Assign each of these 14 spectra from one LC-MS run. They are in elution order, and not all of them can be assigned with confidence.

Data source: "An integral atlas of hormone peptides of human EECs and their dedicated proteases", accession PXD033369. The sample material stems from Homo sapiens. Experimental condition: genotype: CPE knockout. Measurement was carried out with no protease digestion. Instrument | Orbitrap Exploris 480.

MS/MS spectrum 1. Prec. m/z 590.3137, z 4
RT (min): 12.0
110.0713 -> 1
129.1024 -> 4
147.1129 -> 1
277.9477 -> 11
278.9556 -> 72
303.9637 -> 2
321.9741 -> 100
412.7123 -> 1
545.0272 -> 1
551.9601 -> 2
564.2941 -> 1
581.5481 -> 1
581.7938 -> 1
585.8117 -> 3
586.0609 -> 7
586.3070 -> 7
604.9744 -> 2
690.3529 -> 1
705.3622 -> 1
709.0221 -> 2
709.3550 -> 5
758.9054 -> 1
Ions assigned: 147.1129 (y1), 758.9054 (y14²⁺), 551.9601 (y15³⁺), 705.3622 (b5), 604.9744 (b15³⁺), 129.1024 (y1-H2O), 412.7123 (b6-H2O²⁺), 585.8117 (precursor-H2O⁴⁺), 586.0609 (precursor-NH3⁴⁺), 110.0713 (imm H), 586.3070 (precursor-NH3⁴⁺ 13C)
Matches:
  YQREKHNGGREEVTKVATQK | 60%

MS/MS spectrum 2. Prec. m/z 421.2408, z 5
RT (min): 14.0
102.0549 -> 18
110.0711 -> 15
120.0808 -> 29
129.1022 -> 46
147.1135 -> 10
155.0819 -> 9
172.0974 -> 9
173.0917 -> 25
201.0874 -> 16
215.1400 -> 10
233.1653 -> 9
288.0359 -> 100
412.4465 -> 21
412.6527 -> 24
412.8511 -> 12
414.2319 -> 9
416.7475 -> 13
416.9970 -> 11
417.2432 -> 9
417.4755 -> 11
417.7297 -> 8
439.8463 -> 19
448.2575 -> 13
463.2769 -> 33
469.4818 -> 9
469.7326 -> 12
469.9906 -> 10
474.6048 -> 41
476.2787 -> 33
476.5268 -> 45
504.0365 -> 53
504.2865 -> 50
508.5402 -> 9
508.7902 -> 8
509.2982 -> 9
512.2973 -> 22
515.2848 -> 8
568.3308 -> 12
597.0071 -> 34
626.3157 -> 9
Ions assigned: 147.1135 (y1), 509.2982 (y8²⁺), 463.2769 (y11³⁺), 597.0071 (y15³⁺), 201.0874 (b2), 129.1022 (y1-H2O), 173.0917 (a2), 102.0549 (imm E)
Matches:
  AELSAKDLKEKKEKVEEK | 90%
Source protein: Parathymosin (PTMS, P20962); Position in protein: 10-27

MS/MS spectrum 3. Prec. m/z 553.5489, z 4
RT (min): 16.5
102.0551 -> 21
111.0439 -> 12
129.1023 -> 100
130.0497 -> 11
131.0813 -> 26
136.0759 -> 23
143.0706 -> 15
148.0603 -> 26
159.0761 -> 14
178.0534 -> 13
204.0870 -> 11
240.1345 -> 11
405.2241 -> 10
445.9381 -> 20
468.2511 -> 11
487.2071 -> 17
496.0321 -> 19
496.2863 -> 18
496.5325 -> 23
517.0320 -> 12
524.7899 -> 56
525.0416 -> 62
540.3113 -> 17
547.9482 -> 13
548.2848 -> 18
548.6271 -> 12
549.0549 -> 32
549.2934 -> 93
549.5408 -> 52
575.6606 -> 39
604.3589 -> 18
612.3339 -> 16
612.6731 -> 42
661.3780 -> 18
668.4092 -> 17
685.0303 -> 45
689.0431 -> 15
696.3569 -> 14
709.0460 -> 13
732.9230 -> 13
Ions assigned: 148.0603 (y1), 696.3569 (y5), 405.2241 (y6²⁺), 540.3113 (y9²⁺), 604.3589 (y10²⁺), 668.4092 (y11²⁺), 445.9381 (y11³⁺), 732.9230 (y12²⁺), 575.6606 (y14³⁺), 496.0321 (y16⁴⁺), 524.7899 (y17⁴⁺), 487.2071 (b4), 468.2511 (b12³⁺), 130.0497 (y1-H2O), 496.2863 (y8-NH3²⁺), 549.0549 (precursor-H2O⁴⁺), 549.2934 (precursor-NH3⁴⁺), 102.0551 (imm E), 136.0759 (imm Y), 525.0416 (y17⁴⁺ 13C), 549.5408 (precursor-NH3⁴⁺ 13C)
Matches:
  DDKQPYEKKAAKLKEKYE | 90%
Source protein: High mobility group protein B1 (HMGB1, P09429); Position in protein: 139-156

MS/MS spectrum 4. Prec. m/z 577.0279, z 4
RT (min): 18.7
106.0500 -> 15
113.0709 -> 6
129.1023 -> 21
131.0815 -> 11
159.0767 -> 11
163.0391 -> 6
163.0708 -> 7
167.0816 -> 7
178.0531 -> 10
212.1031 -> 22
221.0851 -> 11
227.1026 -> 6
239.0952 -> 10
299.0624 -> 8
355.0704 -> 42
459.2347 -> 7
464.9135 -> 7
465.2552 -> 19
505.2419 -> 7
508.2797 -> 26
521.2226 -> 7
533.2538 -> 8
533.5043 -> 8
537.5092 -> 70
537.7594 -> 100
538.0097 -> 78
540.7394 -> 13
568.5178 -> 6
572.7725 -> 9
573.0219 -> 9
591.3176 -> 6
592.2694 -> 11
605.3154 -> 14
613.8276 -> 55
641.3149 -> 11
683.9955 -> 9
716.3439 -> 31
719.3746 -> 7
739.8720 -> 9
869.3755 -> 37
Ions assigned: 505.2419 (y5), 592.2694 (y6), 739.8720 (y15²⁺), 683.9955 (y20³⁺), 716.3439 (y21³⁺), 537.5092 (y21⁴⁺), 159.0767 (b2), 131.0815 (a2), 572.7725 (precursor-NH3⁴⁺), 537.7594 (y21⁴⁺ 13C), 538.0097 (y21⁴⁺ 13C2), 573.0219 (precursor-NH3⁴⁺ 13C)
Matches:
  GTPEENQASWAKSAGAKSSGGRE | 60%

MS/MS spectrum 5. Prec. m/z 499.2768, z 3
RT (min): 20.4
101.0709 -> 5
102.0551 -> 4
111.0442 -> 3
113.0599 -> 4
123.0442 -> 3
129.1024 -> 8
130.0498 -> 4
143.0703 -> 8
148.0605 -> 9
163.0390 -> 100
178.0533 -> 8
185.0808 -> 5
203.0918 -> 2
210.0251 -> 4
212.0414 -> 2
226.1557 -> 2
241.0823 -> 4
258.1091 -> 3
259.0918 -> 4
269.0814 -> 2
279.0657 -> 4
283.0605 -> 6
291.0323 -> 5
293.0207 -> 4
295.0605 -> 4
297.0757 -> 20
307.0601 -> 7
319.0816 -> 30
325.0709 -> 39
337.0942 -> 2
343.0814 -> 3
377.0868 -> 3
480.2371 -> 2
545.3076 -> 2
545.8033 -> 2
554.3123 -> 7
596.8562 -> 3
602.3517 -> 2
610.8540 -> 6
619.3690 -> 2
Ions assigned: 148.0605 (y1), 226.1557 (b2), 554.3123 (b10²⁺), 610.8540 (b11²⁺), 130.0498 (y1-H2O), 258.1091 (y2-H2O), 259.0918 (y2-NH3), 545.3076 (b10-H2O²⁺), 545.8033 (b10-NH3²⁺), 602.3517 (b11-NH3²⁺), 101.0709 (imm Q), 102.0551 (imm E)
Matches:
  KPPAQKSIQEIQE | 90%
Source protein: Rho GDP-dissociation inhibitor 1 (ARHGDIA, P52565); Position in protein: 28-40

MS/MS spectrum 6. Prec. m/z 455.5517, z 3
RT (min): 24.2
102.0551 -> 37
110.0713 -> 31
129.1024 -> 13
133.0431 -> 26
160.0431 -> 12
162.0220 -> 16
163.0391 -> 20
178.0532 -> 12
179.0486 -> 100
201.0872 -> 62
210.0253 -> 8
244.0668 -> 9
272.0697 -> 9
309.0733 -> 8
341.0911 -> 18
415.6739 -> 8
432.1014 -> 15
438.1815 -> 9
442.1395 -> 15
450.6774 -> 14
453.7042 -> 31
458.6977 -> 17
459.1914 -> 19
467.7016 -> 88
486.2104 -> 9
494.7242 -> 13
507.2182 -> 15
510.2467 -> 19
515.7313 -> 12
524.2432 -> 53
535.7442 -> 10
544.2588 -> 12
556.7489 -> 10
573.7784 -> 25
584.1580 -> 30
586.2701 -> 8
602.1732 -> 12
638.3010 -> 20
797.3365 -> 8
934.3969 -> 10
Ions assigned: 797.3365 (b7), 934.3969 (b8), 467.7016 (b8²⁺), 524.2432 (b9²⁺), 573.7784 (b10²⁺), 638.3010 (b11²⁺), 201.0872 (y2-H2O), 458.6977 (b8-H2O²⁺), 459.1914 (b8-NH3²⁺), 515.7313 (b9-NH3²⁺), 102.0551 (imm E), 110.0713 (imm H), 133.0431 (imm C(cam))
Matches:
  NQHLC(+57.02)GSHLVEA | 90%

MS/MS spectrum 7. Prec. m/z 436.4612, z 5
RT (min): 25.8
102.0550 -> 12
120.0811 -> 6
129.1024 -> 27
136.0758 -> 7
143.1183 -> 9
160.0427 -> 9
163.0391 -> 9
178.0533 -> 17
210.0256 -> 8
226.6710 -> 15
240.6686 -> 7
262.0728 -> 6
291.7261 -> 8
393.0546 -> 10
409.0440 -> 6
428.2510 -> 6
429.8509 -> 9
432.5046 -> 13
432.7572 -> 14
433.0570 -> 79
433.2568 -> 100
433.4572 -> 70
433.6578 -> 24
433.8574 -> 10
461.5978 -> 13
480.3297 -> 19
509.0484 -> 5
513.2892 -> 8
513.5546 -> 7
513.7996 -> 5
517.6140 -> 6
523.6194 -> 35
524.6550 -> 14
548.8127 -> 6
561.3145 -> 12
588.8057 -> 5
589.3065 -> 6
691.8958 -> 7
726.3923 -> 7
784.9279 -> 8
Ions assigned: 726.3923 (y5), 548.8127 (y8²⁺), 691.8958 (y11²⁺), 461.5978 (y11³⁺), 784.9279 (y13²⁺), 523.6194 (y13³⁺), 561.3145 (y14³⁺), 129.1024 (y1-H2O), 480.3297 (b4-NH3), 240.6686 (b4-NH3²⁺), 433.0570 (precursor-NH3⁵⁺), 102.0550 (imm E), 136.0758 (imm Y), 433.2568 (precursor-NH3⁵⁺ 13C), 433.4572 (precursor-NH3⁵⁺ 13C2), 433.6578 (precursor-NH3⁵⁺ 13C3)
Matches:
  KRVLLGETGKEKLPRYYK | 90%
Source protein: Small ribosomal subunit protein uS17 (RPS11, P62280); Position in protein: 21-38

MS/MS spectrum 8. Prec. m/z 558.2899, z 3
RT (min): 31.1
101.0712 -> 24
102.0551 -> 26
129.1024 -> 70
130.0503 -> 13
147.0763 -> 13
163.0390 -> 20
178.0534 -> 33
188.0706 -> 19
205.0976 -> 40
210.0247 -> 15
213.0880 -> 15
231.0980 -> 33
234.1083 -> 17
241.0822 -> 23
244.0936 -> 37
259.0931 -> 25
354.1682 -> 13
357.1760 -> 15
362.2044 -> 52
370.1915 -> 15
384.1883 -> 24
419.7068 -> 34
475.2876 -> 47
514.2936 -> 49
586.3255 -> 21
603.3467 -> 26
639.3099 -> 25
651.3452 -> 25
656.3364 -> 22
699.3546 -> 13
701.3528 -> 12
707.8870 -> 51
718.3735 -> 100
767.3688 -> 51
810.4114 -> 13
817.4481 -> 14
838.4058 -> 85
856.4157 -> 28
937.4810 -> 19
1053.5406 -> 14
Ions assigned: 147.0763 (y1), 234.1083 (y2), 362.2044 (y3), 475.2876 (y4), 603.3467 (y5), 718.3735 (y6), 817.4481 (y7), 651.3452 (y11²⁺), 707.8870 (y12²⁺), 259.0931 (b2), 856.4157 (b7), 656.3364 (b11²⁺), 130.0503 (y1-NH3), 586.3255 (y5-NH3), 701.3528 (y6-NH3), 241.0822 (b2-H2O), 354.1682 (b3-H2O), 639.3099 (b5-H2O), 767.3688 (b6-H2O), 384.1883 (b6-H2O²⁺), 838.4058 (b7-H2O), 419.7068 (b7-H2O²⁺), 937.4810 (b8-H2O), 102.0551 (a1), 231.0980 (a2), 244.0936 (int. DQ), 357.1760 (int. DQI), 101.0712 (imm Q)
Matches:
  EELERQAVDQIKSQ | 99%
Source protein: Ezrin (EZR, P15311); Position in protein: 401-414

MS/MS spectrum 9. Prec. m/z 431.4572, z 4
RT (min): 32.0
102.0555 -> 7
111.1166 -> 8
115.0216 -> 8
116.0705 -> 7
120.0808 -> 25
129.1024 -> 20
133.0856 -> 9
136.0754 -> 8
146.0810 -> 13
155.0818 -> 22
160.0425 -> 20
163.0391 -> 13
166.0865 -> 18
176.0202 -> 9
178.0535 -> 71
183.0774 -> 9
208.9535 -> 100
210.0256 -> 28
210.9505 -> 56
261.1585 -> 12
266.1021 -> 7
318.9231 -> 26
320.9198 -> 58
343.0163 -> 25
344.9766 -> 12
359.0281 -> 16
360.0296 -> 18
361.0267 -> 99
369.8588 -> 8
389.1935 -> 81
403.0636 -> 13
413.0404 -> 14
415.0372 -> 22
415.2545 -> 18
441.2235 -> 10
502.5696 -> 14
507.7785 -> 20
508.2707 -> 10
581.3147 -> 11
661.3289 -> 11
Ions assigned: 261.1585 (y2), 507.7785 (y8²⁺), 581.3147 (y9²⁺), 661.3289 (y10²⁺), 441.2235 (y10³⁺), 129.1024 (y1-H2O), 183.0774 (b2-H2O), 102.0555 (a1), 120.0808 (imm F)
Matches:
  EASNC(+57.02)FAIRHFENK | 90%
Source protein: Integral membrane protein 2B (ITM2B, Q9Y287); Position in protein: 244-257

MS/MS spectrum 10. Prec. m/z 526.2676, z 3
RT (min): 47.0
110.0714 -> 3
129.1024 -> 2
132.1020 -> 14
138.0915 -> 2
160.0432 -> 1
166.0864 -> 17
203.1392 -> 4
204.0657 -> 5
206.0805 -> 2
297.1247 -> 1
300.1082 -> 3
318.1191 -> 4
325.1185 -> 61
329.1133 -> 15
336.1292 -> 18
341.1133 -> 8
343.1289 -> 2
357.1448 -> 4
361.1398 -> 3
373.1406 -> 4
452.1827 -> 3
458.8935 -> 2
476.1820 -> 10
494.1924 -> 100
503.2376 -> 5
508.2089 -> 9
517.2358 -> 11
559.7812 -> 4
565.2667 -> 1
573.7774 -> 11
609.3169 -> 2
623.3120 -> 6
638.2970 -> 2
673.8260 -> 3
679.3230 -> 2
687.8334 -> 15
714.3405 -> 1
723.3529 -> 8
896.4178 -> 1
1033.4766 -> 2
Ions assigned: 132.1020 (y1), 203.1392 (y2), 517.2358 (b9²⁺), 573.7774 (b10²⁺), 623.3120 (b11²⁺), 687.8334 (b12²⁺), 723.3529 (b13²⁺), 673.8260 (y12-NH3²⁺), 565.2667 (b10-NH3²⁺), 679.3230 (b12-NH3²⁺), 714.3405 (b13-H2O²⁺), 110.0714 (imm H)
Matches:
  VNQHLC(+57.02)GSHLVEAL | 90%

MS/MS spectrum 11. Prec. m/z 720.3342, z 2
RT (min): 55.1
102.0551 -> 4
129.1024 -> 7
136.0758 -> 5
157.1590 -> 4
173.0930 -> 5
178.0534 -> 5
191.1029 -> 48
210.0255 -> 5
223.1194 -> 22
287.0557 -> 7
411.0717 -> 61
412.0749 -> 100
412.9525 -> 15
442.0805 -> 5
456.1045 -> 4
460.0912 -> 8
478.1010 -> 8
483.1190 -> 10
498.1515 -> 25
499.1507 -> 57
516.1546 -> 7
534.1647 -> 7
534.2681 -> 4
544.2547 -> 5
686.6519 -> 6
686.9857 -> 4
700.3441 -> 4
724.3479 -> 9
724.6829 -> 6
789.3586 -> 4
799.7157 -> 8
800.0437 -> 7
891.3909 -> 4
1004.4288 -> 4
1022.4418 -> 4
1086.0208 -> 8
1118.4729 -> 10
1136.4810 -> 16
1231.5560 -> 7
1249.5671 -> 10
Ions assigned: 191.1029 (y2), 891.3909 (b12), 1022.4418 (b13), 1136.4810 (b15), 1249.5671 (b16), 173.0930 (y2-H2O), 544.2547 (b7-H2O), 1004.4288 (b13-H2O), 1118.4729 (b15-H2O), 1231.5560 (b16-H2O), 136.0758 (imm Y)
Matches:
  GGLGGGYGGASGMGGITA | 60%

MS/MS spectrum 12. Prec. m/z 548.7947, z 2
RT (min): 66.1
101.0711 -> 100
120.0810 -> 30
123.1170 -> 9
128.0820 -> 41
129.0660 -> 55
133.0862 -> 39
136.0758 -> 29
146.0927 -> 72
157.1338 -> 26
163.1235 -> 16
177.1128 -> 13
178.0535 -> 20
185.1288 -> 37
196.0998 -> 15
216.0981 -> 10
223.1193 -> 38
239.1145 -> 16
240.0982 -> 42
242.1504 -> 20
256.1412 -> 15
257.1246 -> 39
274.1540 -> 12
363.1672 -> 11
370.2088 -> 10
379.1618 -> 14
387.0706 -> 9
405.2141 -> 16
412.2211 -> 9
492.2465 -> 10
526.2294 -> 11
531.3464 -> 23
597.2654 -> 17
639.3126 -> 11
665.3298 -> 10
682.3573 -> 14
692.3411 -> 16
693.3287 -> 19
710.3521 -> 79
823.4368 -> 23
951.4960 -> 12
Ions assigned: 146.0927 (y1), 274.1540 (y2), 823.4368 (b8), 951.4960 (b9), 128.0820 (y1-H2O), 129.0660 (y1-NH3), 256.1412 (y2-H2O), 257.1246 (y2-NH3), 101.0711 (imm Q), 120.0810 (imm F)
Matches:
  TTALFFAAQQ-(-0.98) | 90%
Source protein: Ankyrin repeat domain-containing protein 29 (ANKRD29, Q8N6D5); Position in protein: 80-89

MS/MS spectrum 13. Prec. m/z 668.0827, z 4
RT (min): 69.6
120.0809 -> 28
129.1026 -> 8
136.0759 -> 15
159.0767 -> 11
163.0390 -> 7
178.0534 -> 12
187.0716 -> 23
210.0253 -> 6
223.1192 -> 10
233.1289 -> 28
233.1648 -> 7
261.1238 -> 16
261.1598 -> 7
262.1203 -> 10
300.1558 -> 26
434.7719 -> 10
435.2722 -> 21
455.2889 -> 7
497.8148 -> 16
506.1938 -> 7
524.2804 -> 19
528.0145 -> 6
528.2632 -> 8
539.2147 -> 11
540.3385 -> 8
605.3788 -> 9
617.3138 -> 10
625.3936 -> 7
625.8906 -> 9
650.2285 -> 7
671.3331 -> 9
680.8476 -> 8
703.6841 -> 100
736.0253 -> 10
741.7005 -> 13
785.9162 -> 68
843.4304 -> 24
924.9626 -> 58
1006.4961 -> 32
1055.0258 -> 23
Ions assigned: 680.8476 (y10²⁺), 785.9162 (y12²⁺), 524.2804 (y12³⁺), 843.4304 (y13²⁺), 924.9626 (y14²⁺), 1006.4961 (y15²⁺), 671.3331 (y15³⁺), 1055.0258 (y16²⁺), 703.6841 (y16³⁺), 741.7005 (y17³⁺), 187.0716 (b2), 300.1558 (b3), 159.0767 (a2), 233.1289 (int. PY-CO), 233.1648 (int. LF-CO), 261.1238 (int. PY), 261.1598 (int. LF), 262.1203 (int. FN), 539.2147 (int. PYYD), 120.0809 (imm F), 136.0759 (imm Y)
Matches:
  GELFNPYYDPLQWKSSHFERR | 90%
Source protein: Secretogranin-1 (CHGB, P05060); Position in protein: 519-539

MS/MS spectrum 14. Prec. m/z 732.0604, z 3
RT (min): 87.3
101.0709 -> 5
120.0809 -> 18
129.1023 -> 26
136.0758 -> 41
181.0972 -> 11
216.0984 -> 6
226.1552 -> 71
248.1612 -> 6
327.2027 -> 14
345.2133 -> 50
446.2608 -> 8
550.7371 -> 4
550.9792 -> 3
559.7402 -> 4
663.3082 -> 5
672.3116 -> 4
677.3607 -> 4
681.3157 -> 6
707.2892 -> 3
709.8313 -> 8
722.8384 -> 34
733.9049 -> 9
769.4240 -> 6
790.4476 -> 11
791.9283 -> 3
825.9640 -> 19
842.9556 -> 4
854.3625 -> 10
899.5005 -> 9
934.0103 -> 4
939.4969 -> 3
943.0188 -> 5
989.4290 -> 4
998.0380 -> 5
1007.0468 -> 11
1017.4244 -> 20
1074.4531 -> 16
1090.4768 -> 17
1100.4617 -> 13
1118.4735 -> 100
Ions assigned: 677.3607 (b12²⁺), 733.9049 (b13²⁺), 790.4476 (b14²⁺), 825.9640 (b15²⁺), 899.5005 (b16²⁺), 943.0188 (b17²⁺), 1007.0468 (b18²⁺), 934.0103 (b17-H2O²⁺), 998.0380 (b18-H2O²⁺), 101.0709 (imm Q), 120.0809 (imm F), 136.0758 (imm Y)
Matches:
  KDLGEEHFKGLVLIAFSQY | 90%
Source protein: Albumin (ALB, P02769); Position in protein: 36-54
Looks chimeric with: C(+57.02)GERGFFYTPKT/2 at m/z 731.84, with 248.1612 (y2), 345.2133 (y3), 446.2608 (y4), 707.2892 (b6), 854.3625 (b7), 1017.4244 (b8), 1118.4735 (b9)